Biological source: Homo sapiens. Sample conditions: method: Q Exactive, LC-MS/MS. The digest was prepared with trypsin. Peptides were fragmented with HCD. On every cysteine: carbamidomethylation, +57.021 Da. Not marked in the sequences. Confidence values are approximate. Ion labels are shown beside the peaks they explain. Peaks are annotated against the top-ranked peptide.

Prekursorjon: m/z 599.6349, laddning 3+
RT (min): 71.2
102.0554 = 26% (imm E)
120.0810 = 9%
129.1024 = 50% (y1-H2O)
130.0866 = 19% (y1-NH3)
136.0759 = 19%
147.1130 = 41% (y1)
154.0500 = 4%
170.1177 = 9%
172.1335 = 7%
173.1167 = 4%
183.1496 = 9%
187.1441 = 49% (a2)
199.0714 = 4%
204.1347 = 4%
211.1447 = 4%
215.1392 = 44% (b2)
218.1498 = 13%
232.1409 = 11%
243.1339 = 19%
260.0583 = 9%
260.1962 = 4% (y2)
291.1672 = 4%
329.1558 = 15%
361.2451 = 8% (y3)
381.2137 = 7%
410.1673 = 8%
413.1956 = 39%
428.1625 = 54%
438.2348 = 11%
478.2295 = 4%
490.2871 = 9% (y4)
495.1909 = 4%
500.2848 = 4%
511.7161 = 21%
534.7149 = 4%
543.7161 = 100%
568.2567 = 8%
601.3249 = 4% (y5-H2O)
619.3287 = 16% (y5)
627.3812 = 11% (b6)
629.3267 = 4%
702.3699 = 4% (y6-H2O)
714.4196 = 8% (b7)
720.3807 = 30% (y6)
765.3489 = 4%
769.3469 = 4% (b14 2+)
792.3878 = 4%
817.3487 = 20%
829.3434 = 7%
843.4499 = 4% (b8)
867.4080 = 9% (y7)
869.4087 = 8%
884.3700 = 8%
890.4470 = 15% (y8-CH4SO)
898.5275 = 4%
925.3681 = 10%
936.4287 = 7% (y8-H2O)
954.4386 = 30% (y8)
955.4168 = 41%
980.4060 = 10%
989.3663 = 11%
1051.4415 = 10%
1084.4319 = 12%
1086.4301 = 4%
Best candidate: TLKGLNSESM[Oxidation]TEETLK, probability 0.99
PTMs: oxidation on M10
Calculated monoisotopic mass: 1795.8873 Da
Mass error: -2.5 ppm
Share of listed intensity explained: 41%
Bond coverage: 11 of 15
Taxon: Homo sapiens
Residues whose order the peaks leave open: T1-L2, K3-N6